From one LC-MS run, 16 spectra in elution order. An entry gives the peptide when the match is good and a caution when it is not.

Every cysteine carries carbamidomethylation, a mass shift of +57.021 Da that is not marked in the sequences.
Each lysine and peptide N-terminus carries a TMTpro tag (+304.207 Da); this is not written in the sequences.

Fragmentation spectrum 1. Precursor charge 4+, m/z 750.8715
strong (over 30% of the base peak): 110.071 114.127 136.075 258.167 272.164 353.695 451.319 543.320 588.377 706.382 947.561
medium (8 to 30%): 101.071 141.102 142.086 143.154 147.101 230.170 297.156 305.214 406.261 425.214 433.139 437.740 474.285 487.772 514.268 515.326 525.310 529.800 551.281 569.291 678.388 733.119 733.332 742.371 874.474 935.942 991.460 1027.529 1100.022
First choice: THYPAQQGEY(+79.97)QTHQPVYHK
Confidence: 55%
Other possibilities: THYPAQQGEYQTHQPVY(+79.97)HK (confidence 25%); THYPAQQGEYQT(+79.97)HQPVYHK (confidence 5%)
The doubt is over which residue is modified.
Species: Homo sapiens
Annotation (top candidate):
101.071  immonium Q
110.071  immonium H
136.075  immonium Y
272.164  b2(2+)
297.156  int. PAQ
305.214  cleaved tag
353.695  b3(2+)
406.261  b1
425.214  int. PAQQ
437.740  b5(2+)
451.319  y1
474.285  y5(2+)
515.326  a2
525.310  b2-H2O
529.800  y6-NH3(2+)
543.320  b2
588.377  y2
678.388  a3
706.382  b3
874.474  b5
935.942  y12(2+)
947.561  y5
991.460  y13-NH3(2+)

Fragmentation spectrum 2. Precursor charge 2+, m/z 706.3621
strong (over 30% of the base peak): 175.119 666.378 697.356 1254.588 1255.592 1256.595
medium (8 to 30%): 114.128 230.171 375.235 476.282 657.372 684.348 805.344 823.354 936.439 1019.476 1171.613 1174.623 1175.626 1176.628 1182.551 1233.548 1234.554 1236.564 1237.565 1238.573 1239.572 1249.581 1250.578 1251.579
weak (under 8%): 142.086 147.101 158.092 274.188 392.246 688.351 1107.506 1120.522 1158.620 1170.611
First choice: SY(+79.97)STLTTVR
Confidence: 99%
Other possibilities: none
Modified residues: phosphorylation on Y2
Formula: C52[13C]7H100N13[15N]2O22P
Precursor error: +1.1 ppm
Species: Homo sapiens
Stretches of unproven order: Y2-T4
Annotation:
158.092  y1-NH3
175.119  y1
274.188  y2
375.235  y3
392.246  b1
476.282  y4
657.372  parent-H3PO4(2+)
697.356  parent-H2O(2+)
805.344  b4-H2O
823.354  b4
936.439  b5
1019.476  b6-H2O
1120.522  b7-H2O

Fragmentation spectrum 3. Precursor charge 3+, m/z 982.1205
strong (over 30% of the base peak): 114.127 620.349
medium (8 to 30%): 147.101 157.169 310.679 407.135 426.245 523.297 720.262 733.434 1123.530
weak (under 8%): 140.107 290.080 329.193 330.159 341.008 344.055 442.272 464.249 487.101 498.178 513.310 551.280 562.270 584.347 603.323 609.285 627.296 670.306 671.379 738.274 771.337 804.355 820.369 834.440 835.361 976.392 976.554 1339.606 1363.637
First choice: HAASYSSDSENQGSY(+79.97)SGVIPPPPGR
Confidence: 95%
Other possibilities: none
Modified residues: phosphorylation on Y15
Formula: C117[13C]7H188N33[15N]2O46P
Precursor error: +1.2 ppm
Species: Homo sapiens
Stretches of unproven order: S6-D8, S9-E10, N11-Q12, G13-Y15, S16-V18, P23-R25
Annotation:
310.679  y6(2+)
329.193  y3
426.245  y4
442.272  b1
513.310  b2
523.297  y5
562.270  b8(2+)
584.347  b3
603.323  y6-NH3
620.349  y6
670.306  b10(2+)
671.379  b4
733.434  y7
834.440  b5
976.392  b15-NH3(2+)
976.554  y10
1123.530  b8
1339.606  b10
1363.637  y13

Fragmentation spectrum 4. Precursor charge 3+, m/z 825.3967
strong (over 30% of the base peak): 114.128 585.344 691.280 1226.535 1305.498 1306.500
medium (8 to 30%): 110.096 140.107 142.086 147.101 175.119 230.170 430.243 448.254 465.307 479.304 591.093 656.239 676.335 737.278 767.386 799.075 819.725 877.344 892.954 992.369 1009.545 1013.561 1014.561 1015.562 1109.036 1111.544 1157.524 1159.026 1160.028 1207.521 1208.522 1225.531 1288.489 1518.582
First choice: GKYPDPSEDADSSY(+79.97)VR
Confidence: 90%
Other possibilities: none
Modified residues: phosphorylation on Y14
Formula: C92[13C]14H163N22[15N]4O39P
Precursor error: +0.9 ppm
Species: Homo sapiens
Stretches of unproven order: G1-Y3, P4-D5, P6-E8, A10-D11, S12-V15
Annotation:
175.119  y1
479.304  b3(2+)
585.344  b5(2+)
691.280  y5
819.725  parent-NH3(3+)
877.344  y7
992.369  y8
1305.498  y11
1306.500  y11+i

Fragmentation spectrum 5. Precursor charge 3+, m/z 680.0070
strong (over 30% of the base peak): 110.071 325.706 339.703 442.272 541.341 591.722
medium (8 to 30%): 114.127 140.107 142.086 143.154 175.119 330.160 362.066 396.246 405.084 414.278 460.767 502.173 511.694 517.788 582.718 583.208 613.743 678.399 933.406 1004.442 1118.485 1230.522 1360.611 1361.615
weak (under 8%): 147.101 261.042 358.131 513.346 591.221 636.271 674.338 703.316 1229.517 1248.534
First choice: HVHLENATEY(+79.97)ATLR
Confidence: 99%
Other possibilities: none
Modified residues: phosphorylation on Y10
Formula: C80[13C]7H138N23[15N]2O29P
Precursor error: -0.7 ppm
Species: Homo sapiens
Stretches of unproven order: T8-E9, Y10-L13
Annotation:
110.071  immonium H
175.119  y1
339.703  b3(2+)
396.246  b4(2+)
414.278  a1
442.272  b1
460.767  b5(2+)
513.346  a2
517.788  b6(2+)
541.341  b2
678.399  b3
703.316  y5
933.406  y7
1004.442  y8
1118.485  y9
1229.517  y10-H2O
1230.522  y10-H2O+i
1360.611  y11
1361.615  y11+i

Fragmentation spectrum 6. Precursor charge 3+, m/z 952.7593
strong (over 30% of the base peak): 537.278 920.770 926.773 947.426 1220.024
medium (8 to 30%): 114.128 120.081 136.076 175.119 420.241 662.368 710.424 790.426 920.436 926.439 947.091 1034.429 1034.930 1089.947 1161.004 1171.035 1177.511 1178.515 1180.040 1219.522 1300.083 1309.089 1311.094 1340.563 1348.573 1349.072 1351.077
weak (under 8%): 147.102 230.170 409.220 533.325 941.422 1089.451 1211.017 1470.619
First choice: DLEQPTYRY(+79.97)ESSSYTDQFSR
Confidence: 45%
Other possibilities: DLEQPTY(+79.97)RYESSSYTDQFSR (confidence 40%); something unlisted (confidence 15%)
The doubt is over which residue is modified.
Species: Homo sapiens
Annotation (top candidate):
120.081  immonium F
136.076  immonium Y
175.119  y1
409.220  y3
420.241  b1
533.325  b2
537.278  y4
662.368  b3
790.426  b4
947.091  parent-NH3(3+)
1089.451  y17-NH3(2+)
1177.511  y10
1178.515  y10+i

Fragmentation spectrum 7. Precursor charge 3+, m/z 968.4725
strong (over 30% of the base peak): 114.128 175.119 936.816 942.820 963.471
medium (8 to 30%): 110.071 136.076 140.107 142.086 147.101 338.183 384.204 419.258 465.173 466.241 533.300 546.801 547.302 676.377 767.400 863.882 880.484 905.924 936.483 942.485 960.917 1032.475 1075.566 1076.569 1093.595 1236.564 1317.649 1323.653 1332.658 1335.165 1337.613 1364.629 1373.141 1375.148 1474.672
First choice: NNYALNTTATY(+79.97)AEPYRPIQYR
Confidence: 50%
Other possibilities: NNYALNT(+79.97)TATYAEPYRPIQYR (confidence 20%); NNYALNTT(+79.97)ATYAEPYRPIQYR (confidence 10%); NNYALNTTAT(+79.97)YAEPYRPIQYR (confidence 10%)
The doubt is over which residue is modified.
Species: Homo sapiens
Annotation (top candidate):
136.076  immonium Y
175.119  y1
338.183  y2
419.258  b1
466.241  y3
533.300  b2
546.801  y8(2+)
547.302  y8(2+)+i
676.377  y5
767.400  b4
880.484  b5
1075.566  y8-NH3

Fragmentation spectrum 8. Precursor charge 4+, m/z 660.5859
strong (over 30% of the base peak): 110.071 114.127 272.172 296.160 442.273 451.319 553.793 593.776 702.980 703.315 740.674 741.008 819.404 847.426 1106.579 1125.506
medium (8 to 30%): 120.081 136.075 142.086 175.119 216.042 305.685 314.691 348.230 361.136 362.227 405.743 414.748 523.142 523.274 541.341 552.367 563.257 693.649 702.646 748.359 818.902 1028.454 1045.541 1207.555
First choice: HVSISYDIPPTPGNTY(+79.97)QIPR
Confidence: 90%
Other possibilities: none
Modified residues: phosphorylation on Y16
Formula: C110[13C]7H181N28[15N]2O37P
Precursor error: +1.1 ppm
Species: Homo sapiens
Stretches of unproven order: I4-S5, Y6-D7, I8-T11, G13-I18
Annotation:
110.071  immonium H
136.075  immonium Y
175.119  y1
216.042  immonium Y(ph)
272.172  y2
296.160  int. PPT
305.685  b3-H2O(2+)
314.691  b3(2+)
362.227  b4-H2O(2+)
405.743  b5-H2O(2+)
414.748  b5(2+)
442.273  b1
541.341  b2
553.793  b7(2+)
563.257  y9(2+)
1028.454  y8
1106.579  b7
1125.506  y9

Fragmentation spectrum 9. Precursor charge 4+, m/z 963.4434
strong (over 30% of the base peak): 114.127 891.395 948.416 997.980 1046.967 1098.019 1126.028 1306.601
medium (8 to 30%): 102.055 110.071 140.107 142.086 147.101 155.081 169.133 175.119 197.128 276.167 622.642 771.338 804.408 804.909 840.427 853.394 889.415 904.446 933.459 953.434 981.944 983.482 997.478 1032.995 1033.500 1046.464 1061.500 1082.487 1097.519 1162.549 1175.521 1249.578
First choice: S(+79.97)HSLSRPGPTEGDAEGEAEGPVGSTLGSY(+79.97)ATLTR
Confidence: 50%
Other possibilities: SHS(+79.97)LSRPGPTEGDAEGEAEGPVGSTLGSY(+79.97)ATLTR (confidence 15%); SHSLSRPGPT(+79.97)EGDAEGEAEGPVGSTLGSY(+79.97)ATLTR (confidence 10%); SHSLS(+79.97)RPGPTEGDAEGEAEGPVGSTLGSY(+79.97)ATLTR (confidence 10%)
The doubt is over which residue is modified.
Species: Homo sapiens
Annotation (top candidate):
102.055  immonium E
110.071  immonium H
155.081  int. PG
169.133  int. PV-CO
175.119  y1
197.128  int. PV
276.167  y2
804.408  b13-H3PO4(2+)
853.394  b13(2+)
891.395  y7
904.446  b15-H3PO4(2+)
948.416  y8
953.434  b15(2+)
981.944  b16(2+)
997.478  b17-H3PO4(2+)
1032.995  b18-H3PO4(2+)
1033.500  b18-H3PO4(2+)+i
1046.464  b17(2+)
1046.967  b17(2+)+i
1061.500  y9
1097.519  b19-H3PO4(2+)
1126.028  b20-H3PO4(2+)
1162.549  y10
1249.578  y11
1306.601  y12

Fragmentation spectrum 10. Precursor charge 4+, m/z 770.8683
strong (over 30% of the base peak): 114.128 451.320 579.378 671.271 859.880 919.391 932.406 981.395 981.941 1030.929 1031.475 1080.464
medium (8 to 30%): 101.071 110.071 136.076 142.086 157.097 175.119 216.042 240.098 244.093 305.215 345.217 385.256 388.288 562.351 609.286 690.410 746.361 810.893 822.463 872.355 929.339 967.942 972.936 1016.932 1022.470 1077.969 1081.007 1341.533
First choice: SS(+79.97)GSGSSVADERVDY(+79.97)VVVDQQK
Confidence: 30%
Other possibilities: SSGS(+79.97)GSSVADERVDY(+79.97)VVVDQQK (confidence 25%); SSGSGS(+79.97)SVADERVDY(+79.97)VVVDQQK (confidence 15%); S(+79.97)SGSGSSVADERVDY(+79.97)VVVDQQK (confidence 15%); something unlisted (confidence 15%)
The doubt is over which residue is modified.
Annotation (top candidate):
101.071  immonium Q
136.076  immonium Y
216.042  immonium Y(ph)
244.093  int. DQ
305.215  cleaved tag
451.320  y1
562.351  y2-NH3
579.378  y2
690.410  y3-NH3
810.893  b14-H3PO4(2+)
822.463  y4
859.880  b14(2+)
932.406  b15-H3PO4(2+)
981.395  b15(2+)
981.941  b16-H3PO4(2+)
1030.929  b16(2+)
1031.475  b17-H3PO4(2+)
1080.464  b17(2+)
1081.007  b18-H3PO4(2+)

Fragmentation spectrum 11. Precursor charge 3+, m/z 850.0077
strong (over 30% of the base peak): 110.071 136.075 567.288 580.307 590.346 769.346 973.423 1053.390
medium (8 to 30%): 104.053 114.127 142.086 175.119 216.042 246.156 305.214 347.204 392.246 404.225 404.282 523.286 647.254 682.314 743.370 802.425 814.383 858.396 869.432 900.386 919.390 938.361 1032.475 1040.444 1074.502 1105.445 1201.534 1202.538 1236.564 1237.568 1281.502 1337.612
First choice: SMGYDDLDY(+79.97)GM(+15.99)MSDYGTAR
Confidence: 95%
Other possibilities: none
Modified residues: phosphorylation on Y9 and oxidation on M11
Formula: C97[13C]7H156N23[15N]2O41PS3
Precursor error: +1.8 ppm
Species: Homo sapiens
Stretches of unproven order: L7-D8, Y9-M11
Annotation:
104.053  immonium M
136.075  immonium Y
175.119  y1
216.042  immonium Y(ph)
246.156  y2
305.214  cleaved tag
347.204  y3
392.246  b1
404.225  y4
523.286  b2
567.288  y5
580.307  b3
682.314  y6
743.370  b4
769.346  y7
858.396  b5
900.386  y8
973.423  b6
1040.444  y10-CH4SO
1201.534  b8
1202.538  b8+i

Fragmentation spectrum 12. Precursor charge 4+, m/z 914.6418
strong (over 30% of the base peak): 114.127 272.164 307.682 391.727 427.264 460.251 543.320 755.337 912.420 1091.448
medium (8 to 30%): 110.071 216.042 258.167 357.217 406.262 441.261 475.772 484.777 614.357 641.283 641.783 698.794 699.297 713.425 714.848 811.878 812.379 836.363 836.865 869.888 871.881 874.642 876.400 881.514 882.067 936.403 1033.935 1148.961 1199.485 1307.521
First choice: THAVS(+79.97)VSETDDY(+79.97)AEIIDEEDTYTM(+15.99)PSTR
Confidence: 80%
Other possibilities: something unlisted (confidence 20%)
Annotation:
110.071  immonium H
216.042  immonium Y(ph)
272.164  b2(2+)
307.682  b3(2+)
357.217  b4(2+)
391.727  b5-H3PO4(2+)
406.262  b1
441.261  b6-H3PO4(2+)
460.251  y4
484.777  b7-H3PO4(2+)
543.320  b2
614.357  b3
713.425  b4
714.848  b11-H3PO4(2+)
836.363  b12-H3PO4(2+)
836.865  b12-H3PO4(2+)+i
871.881  b13-H3PO4(2+)
881.514  b6-H3PO4
936.403  b14-H3PO4(2+)
1199.485  y10-NH3

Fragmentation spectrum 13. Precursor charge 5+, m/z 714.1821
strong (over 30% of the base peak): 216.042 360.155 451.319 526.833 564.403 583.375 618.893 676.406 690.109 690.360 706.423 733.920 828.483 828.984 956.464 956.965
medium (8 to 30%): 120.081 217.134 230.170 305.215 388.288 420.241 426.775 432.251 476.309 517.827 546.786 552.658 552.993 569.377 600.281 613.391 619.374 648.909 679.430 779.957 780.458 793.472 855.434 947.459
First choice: DKVTIADDY(+79.97)SDPFDAKNDLK
Confidence: 99%
Other possibilities: none
Modified residues: phosphorylation on Y9
Formula: C131[13C]28H253N28[15N]8O52P
Precursor error: +1.2 ppm
Species: Homo sapiens
Stretches of unproven order: S10-D11
Annotation:
120.081  immonium F
216.042  immonium Y(ph)
305.215  cleaved tag
360.155  int. DPF
420.241  b1
426.775  b2(2+)
451.319  y1
476.309  b3(2+)
517.827  b4-H2O(2+)
526.833  b4(2+)
552.658  y9(3+)
552.993  y9(3+)+i
564.403  y2
583.375  b5(2+)
613.391  y5(2+)
618.893  b6(2+)
619.374  int. DAK
648.909  y6(2+)
676.406  b7(2+)
679.430  y3
706.423  y7(2+)
733.920  b8(2+)
779.957  y8(2+)
780.458  y8(2+)+i
793.472  y4
828.483  y9(2+)
828.984  y9(2+)+i
855.434  b9(2+)
947.459  b11-H2O(2+)
956.464  b11(2+)
956.965  b11(2+)+i

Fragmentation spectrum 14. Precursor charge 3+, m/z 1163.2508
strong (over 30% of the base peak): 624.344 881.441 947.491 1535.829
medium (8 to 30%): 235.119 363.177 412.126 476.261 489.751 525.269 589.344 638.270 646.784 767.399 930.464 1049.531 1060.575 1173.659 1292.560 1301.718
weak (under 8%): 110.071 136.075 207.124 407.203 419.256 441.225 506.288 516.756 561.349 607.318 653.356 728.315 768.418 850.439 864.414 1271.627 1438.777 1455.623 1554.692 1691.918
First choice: NSFNNPAY(+79.97)YVLEGVPHQLLPPEPPSPAR
Confidence: 98%
Other possibilities: none
Modified residues: phosphorylation on Y8
Formula: C151[13C]7H237N38[15N]2O47P
Precursor error: +0.2 ppm
Species: Homo sapiens
Stretches of unproven order: P6-A7, L11-E12, G13-V14, P21-E22, P23-R28
Annotation:
110.071  immonium H
136.075  immonium Y
207.124  int. PH-CO
235.119  int. PH
363.177  int. PHQ
412.126  int. PAY(+79.97)
419.256  b1
476.261  int. PHQL
506.288  b2
589.344  int. PHQLL
607.318  y6-NH3
624.344  y6
653.356  b3
767.399  b4
768.418  y14(2+)
850.439  y8
864.414  b5-NH3
881.441  b5
930.464  y9-NH3
947.491  y9
1049.531  b7
1060.575  y10
1173.659  y11
1292.560  b8
1301.718  y12
1438.777  y13
1455.623  b9
1535.829  y14
1554.692  b10
1691.918  y16

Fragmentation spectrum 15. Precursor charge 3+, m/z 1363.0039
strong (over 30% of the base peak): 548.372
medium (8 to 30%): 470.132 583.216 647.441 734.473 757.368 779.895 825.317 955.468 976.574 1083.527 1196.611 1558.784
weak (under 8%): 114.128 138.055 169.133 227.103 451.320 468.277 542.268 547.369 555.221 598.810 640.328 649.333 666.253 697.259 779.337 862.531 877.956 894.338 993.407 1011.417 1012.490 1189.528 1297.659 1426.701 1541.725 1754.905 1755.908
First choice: YSSDPTGALTEDSIDDTFLPVPEY(+79.97)INQSVPK
Confidence: 99%
Other possibilities: none
Modified residues: phosphorylation on Y24
Formula: C167[13C]14H279N36[15N]4O64P
Precursor error: +0.1 ppm
Species: Homo sapiens
Stretches of unproven order: S2-D4, P5-T6, S13-L19, P20-V21, P22-I25
Annotation:
227.103  int. PE
451.320  y1
468.277  b1
470.132  int. PEY(+79.97)
548.372  y2
583.216  int. PEY(+79.97)I
647.441  y3
666.253  int. PVPEY(+79.97)
697.259  int. PEY(+79.97)IN
734.473  y4
757.368  b4
779.337  int. PVPEY(+79.97)I
779.895  y10(2+)
825.317  int. PEY(+79.97)INQ
862.531  y5
877.956  y12(2+)
955.468  b6
976.574  y6
1012.490  b7
1083.527  b8
1196.611  b9
1297.659  b10
1426.701  b11
1541.725  b12
1558.784  y10
1754.905  y12
1755.908  y12+i

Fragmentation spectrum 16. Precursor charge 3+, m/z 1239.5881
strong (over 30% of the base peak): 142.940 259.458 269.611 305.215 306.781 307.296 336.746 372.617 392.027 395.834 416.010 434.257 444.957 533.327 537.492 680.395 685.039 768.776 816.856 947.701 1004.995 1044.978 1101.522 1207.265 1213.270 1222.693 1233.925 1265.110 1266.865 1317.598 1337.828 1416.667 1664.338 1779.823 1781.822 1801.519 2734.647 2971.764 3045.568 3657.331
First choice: EVFSSCSSEVVLSGDDEEYQRIY(+79.97)TTK
Confidence: 60%
Other possibilities: EVFSSCSSEVVLSGDDEEY(+79.97)QRIYTTK (confidence 30%)
The doubt is over which residue is modified.
Species: Homo sapiens
Annotation (top candidate):
305.215  cleaved tag
434.257  b1
533.327  b2
680.395  b3
1044.978  y14(2+)
1101.522  b7
1233.925  parent-NH3(3+)
1265.110  y18(2+)
1317.598  b9
1416.667  b10

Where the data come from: organism=Homo sapiens. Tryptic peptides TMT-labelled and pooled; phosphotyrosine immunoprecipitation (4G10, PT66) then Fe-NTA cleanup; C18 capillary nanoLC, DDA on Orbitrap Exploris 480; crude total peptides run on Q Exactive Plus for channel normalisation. Recorded for this sample: strain: Panc 04.03; material: pancreatic cancer cells. Enzyme: trypsin. Fragmentation was carried out by HCD, with Orbitrap Exploris 480 as the instrument.